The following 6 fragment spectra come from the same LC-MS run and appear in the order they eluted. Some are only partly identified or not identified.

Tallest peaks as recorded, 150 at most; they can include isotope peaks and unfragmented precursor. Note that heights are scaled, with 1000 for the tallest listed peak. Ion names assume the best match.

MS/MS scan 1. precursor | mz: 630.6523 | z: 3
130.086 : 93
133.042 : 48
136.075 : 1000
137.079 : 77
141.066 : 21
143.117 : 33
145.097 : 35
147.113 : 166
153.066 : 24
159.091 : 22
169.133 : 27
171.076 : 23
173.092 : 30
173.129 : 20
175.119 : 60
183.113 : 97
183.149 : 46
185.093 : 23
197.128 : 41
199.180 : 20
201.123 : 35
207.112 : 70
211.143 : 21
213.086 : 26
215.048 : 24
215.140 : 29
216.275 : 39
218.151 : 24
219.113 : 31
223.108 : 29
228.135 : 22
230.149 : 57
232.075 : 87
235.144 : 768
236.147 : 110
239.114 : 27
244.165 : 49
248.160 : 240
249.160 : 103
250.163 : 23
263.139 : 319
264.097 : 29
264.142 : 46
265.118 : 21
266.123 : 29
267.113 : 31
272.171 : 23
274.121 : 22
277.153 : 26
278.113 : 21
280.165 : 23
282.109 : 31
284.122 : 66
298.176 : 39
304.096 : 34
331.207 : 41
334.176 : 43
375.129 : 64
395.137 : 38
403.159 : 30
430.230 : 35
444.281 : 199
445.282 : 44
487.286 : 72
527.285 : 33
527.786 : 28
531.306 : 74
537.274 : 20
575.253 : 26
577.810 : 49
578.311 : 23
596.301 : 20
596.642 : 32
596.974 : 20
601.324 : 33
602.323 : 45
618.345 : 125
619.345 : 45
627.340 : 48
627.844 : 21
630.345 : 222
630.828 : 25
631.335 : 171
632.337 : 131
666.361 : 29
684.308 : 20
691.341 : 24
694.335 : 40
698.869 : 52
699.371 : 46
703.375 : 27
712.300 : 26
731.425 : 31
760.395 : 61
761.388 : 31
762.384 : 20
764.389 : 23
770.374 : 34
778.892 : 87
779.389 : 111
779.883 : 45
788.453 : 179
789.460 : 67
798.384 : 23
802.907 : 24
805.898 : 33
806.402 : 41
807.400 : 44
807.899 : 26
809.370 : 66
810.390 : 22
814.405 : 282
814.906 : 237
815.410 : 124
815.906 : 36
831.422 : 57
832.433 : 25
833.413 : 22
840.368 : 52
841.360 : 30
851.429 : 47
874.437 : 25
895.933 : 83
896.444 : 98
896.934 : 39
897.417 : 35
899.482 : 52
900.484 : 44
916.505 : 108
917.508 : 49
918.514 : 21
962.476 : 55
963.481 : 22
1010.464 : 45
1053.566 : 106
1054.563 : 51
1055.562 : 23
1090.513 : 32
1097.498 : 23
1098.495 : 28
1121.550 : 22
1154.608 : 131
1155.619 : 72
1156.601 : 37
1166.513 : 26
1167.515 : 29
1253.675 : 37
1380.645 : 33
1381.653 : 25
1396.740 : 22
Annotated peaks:
y1 147.113
y2 248.160
y4 444.281
y5 531.306
y6 618.345
y7 731.425
y8 788.453
y9 916.505
y10 1053.566
y10(2+) 527.285
y11 1154.608
y11(2+) 577.810
y12 1253.675
y12(2+) 627.340
y13 1396.740
y13(2+) 698.869
y14(2+) 778.892
y15(2+) 814.405
y16(2+) 895.933
b2 263.139
b3 334.176
y1-NH3 130.086
y2-H2O 230.149
y6-NH3 601.324
y9-NH3 899.482
y14-NH3(2+) 770.374
y15-NH3(2+) 805.898
a2 235.144
internal PV-CO 169.133
internal VT-CO 173.129
internal VT-H2O 183.113
internal SP 185.093
internal PV 197.128
internal VT 201.123
internal AC[Carbamidomethyl] 232.075
internal TH 239.114
internal HQ 266.123
internal PVT-H2O 280.165
internal PVT 298.176
internal C[Carbamidomethyl]E[Methyl] 304.096
internal AC[Carbamidomethyl]E[Methyl] 375.129
internal YAC[Carbamidomethyl] 395.137
C(cam) immonium 133.042
Y immonium 136.075
Y immonium 13C 137.079
a2 13C 236.147
b2 13C 264.142
y4 13C 445.282
y10(2+) 13C 527.786
y11(2+) 13C 578.311
y6 13C 619.345
y12(2+) 13C 627.844
y13(2+) 13C 699.371
y14(2+) 13C 779.389
y14(2+) 13C2 779.883
y8 13C 789.460
y15-NH3(2+) 13C 806.402
y15(2+) 13C 814.906
y15(2+) 13C2 815.410
y15(2+) 13C3 815.906
y9-NH3 13C 900.484
y9 13C 917.508
y9 13C2 918.514
y10 13C 1054.563
y10 13C2 1055.562
y11 13C 1155.619
First choice: VYAC[Carbamidomethyl]E[Methyl]VTHQGLSSPVTK (confidence 0.90)
Modified residues: carbamidomethylation on C4 and methylation on E5; Explained intensity: 66%; Cleavages seen: 15 of 16; Observed mass: 1888.935 Da

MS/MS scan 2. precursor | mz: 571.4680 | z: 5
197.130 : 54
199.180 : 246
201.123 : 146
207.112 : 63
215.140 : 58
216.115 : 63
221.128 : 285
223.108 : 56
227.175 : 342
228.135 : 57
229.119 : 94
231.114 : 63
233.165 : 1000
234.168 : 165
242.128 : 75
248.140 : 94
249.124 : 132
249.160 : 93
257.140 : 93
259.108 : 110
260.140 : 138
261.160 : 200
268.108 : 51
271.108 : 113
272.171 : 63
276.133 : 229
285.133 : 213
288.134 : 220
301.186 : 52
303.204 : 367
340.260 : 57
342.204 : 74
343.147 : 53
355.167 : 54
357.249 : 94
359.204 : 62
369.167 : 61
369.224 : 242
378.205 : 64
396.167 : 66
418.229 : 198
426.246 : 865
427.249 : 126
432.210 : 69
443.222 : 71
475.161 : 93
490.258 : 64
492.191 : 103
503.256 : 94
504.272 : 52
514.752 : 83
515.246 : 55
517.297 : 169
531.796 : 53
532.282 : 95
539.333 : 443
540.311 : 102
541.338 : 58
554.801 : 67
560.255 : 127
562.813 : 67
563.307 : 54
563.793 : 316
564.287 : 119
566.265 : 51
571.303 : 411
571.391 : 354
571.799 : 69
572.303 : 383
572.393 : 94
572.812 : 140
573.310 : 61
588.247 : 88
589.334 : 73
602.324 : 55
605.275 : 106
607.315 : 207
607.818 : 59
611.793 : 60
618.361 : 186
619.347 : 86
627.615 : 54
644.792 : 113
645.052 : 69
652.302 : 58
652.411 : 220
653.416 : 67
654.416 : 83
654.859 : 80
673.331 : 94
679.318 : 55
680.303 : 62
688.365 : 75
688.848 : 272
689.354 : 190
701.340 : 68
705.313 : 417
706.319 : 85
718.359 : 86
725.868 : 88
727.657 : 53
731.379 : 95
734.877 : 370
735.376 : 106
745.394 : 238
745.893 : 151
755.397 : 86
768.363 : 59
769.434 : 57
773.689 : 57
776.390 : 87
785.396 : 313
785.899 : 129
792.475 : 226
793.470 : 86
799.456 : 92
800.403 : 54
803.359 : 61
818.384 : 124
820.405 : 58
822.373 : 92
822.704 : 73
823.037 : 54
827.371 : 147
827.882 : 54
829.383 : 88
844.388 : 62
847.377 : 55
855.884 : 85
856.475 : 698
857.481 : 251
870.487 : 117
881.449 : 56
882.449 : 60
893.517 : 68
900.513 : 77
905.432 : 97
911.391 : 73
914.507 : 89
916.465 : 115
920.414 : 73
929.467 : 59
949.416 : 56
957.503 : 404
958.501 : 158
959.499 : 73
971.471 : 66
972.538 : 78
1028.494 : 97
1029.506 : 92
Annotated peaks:
y3 303.204
y4 418.229
y5 517.297
y7 755.397
y7(2+) 378.205
y9 971.471
y10 1028.494
y10(2+) 514.752
y11(2+) 611.793
y15(2+) 827.371
y16(2+) 855.884
y19(3+) 727.657
y21(3+) 822.373
b2 261.160
b5 673.331
b6 820.405
y15-H2O(2+) 818.384
y16-NH3(2+) 847.377
a2 233.165
a2 13C 234.168
y21(3+) 13C 822.704
y21(3+) 13C2 823.037
y10 13C 1029.506
First choice: LFQFHFHWGSTNEH[Carbamidomethyl]GSEHTVDGVK (confidence 0.30)
Observed mass: 2852.304 Da

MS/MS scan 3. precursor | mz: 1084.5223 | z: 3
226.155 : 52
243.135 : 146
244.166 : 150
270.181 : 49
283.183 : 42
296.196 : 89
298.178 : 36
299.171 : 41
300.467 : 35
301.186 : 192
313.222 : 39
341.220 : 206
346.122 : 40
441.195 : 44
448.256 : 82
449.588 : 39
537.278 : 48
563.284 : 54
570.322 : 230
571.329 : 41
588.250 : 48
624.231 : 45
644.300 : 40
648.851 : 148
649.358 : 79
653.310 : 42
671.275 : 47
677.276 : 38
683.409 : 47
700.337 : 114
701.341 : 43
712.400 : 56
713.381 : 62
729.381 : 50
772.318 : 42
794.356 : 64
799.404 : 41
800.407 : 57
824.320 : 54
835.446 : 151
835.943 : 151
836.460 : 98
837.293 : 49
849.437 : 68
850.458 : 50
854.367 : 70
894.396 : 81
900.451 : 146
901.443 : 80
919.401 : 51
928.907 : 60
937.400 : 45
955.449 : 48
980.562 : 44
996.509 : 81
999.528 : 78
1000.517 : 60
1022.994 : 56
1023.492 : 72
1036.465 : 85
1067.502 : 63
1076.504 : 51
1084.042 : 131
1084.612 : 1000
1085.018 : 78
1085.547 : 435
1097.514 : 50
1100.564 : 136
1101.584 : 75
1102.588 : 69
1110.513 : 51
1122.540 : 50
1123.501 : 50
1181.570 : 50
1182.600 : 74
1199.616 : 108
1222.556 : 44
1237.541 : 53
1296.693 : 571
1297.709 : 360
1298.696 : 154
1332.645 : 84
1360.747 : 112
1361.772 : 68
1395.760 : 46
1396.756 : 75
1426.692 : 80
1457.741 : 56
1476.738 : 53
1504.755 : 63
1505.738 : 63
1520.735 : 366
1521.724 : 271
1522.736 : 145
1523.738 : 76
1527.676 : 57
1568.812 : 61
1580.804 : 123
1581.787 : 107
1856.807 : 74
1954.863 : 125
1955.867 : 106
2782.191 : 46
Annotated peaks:
y3 301.186
y4 448.256
y5 563.284
y6 700.337
y7 799.404
y8 900.451
y9 999.528
y10 1100.564
y11 1199.616
y12 1296.693
y12(2+) 648.851
y13 1395.760
y21(2+) 1110.513
y25(2+) 1332.645
b2 243.135
b5 588.250
b8 919.401
b17 1856.807
b17(2+) 928.907
b20(2+) 1076.504
y11-NH3 1182.600
b4-H2O 441.195
b6-H2O 671.275
b20-H2O(2+) 1067.502
internal VPV 296.196
internal PVT 298.178
internal ESE 346.122
y12(2+) 13C 649.358
y6 13C 701.341
y13 13C 1396.756
First choice: LESEETMVLEAHDAQ[Deamidated]GDVPVTVTVHDFPGK (confidence 0.65); alternatively LESEETMVLEAHDAQGDVPVTVTVHDFPGK selected as M+1 (confidence 0.10)
Either deamidation, or the instrument picked a heavier isotope.
Observed mass: 3250.545 Da

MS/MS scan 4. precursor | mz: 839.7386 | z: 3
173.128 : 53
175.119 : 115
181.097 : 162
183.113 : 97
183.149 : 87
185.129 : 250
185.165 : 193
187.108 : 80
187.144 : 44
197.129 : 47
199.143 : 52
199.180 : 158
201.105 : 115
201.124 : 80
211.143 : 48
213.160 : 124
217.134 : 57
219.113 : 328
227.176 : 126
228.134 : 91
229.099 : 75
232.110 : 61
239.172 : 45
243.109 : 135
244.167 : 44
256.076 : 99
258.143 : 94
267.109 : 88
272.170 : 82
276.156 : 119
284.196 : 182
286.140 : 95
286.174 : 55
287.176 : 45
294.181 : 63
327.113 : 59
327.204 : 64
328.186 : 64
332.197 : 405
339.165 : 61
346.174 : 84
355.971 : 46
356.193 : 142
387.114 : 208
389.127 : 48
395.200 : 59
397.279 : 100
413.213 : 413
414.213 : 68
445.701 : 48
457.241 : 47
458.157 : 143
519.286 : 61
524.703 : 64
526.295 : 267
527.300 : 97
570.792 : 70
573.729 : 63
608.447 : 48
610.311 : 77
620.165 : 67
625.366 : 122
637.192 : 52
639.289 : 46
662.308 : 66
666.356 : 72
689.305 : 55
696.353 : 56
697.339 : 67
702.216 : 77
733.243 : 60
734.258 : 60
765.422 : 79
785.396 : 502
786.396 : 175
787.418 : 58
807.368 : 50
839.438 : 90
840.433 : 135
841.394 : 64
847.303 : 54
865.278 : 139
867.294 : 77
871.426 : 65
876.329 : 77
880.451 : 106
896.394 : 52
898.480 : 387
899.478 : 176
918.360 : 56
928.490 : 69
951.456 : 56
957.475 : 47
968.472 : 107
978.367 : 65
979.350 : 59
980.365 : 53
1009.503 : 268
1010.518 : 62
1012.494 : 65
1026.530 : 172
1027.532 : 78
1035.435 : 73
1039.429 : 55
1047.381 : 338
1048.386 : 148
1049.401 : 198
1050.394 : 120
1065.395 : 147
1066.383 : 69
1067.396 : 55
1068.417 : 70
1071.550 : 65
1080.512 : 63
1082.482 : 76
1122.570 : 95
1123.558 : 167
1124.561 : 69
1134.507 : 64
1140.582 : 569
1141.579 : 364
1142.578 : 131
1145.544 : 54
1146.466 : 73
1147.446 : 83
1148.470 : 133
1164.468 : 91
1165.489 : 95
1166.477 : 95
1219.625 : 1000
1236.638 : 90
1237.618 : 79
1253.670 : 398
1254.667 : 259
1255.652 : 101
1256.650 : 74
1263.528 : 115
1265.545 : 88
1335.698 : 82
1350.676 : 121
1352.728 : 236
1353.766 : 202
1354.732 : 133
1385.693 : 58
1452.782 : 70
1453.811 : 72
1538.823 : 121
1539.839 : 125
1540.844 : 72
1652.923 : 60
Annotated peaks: -
First choice: no peptide assigned
Observed mass: 2516.194 Da

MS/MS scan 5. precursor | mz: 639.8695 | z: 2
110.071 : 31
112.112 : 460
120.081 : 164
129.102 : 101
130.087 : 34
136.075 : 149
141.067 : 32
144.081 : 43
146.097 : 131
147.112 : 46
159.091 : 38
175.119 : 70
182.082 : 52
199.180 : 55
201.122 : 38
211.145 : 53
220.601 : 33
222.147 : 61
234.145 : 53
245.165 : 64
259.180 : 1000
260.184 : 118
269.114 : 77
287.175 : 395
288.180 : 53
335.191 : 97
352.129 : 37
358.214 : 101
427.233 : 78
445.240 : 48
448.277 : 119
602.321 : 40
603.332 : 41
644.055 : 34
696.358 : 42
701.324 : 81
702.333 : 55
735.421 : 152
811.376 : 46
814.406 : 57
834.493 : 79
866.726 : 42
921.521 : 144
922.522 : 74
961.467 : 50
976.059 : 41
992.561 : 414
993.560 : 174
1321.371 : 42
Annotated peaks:
y1 147.112
y2 234.145
y3 335.191
y4 448.277
y7 735.421
y8 834.493
y9 921.521
y10 992.561
b2 287.175
b3 358.214
b4 445.240
y1-H2O 129.102
y1-NH3 130.087
b4-H2O 427.233
a1 146.097
a2 259.180
internal TV 201.122
F immonium 120.081
a2 13C 260.184
b2 13C 288.180
y9 13C 922.522
y10 13C 993.560
First choice: [Delta:H(2)C(2)]-FLASVSTVLTSK (confidence 0.80)
Observed mass: 1277.724 Da

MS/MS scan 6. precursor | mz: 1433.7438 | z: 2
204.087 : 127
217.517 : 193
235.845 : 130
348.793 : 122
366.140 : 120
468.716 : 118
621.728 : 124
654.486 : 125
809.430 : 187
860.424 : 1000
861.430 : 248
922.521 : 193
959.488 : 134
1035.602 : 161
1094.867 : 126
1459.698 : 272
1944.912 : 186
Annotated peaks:
y7 860.424
y8 959.488
y12 1459.698
b7 809.430
b8 922.521
b9 1035.602
y7 13C 861.430
First choice: SIHTAWLILEELGQEWVPVESSWR selected as M+1 (confidence 0.90)
Modified residues: none; Explained intensity: 62%; Cleavages seen: 6 of 23; Taxon: Homo sapiens; Observed mass: 2865.473 Da (M+1 peak)

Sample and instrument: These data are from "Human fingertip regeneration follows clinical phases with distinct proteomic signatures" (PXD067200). The sample material stems from Homo sapiens. Human fingertip amputations were treated with a silicone finger cap with a reservoir from which wound fluid was collected at regular intervals during regeneration. Wound fluid proteomes were profiled by gel-based LC-MS/MS to characterize four clinically defined regeneration phases (coagulation, hypergranulation, proliferation, epithelialization). Each wound fluid sample was separated on a gel and cut into several regions that were measured separately. The sample: material: wound fluid; clinical group: fingertip amputation wound; treatment: silicone finger cap. Enzyme used for proteolysis: trypsin. Recorded on Q Exactive HF.